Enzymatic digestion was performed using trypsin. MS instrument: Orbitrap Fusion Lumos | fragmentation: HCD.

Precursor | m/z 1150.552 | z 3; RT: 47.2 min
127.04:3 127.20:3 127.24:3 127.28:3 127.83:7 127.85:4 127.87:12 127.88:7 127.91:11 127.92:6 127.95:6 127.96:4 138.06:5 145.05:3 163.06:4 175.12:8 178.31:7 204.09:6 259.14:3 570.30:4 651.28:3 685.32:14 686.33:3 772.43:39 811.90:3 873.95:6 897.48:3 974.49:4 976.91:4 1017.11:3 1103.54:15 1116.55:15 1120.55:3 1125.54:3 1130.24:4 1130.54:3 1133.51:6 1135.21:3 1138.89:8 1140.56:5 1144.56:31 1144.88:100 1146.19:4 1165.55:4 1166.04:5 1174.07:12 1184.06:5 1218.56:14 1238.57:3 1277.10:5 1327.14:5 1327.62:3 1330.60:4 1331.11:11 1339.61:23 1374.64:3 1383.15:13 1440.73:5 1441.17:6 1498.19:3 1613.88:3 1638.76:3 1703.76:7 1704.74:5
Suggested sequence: unidentified
Measured neutral mass: 3448.634 Da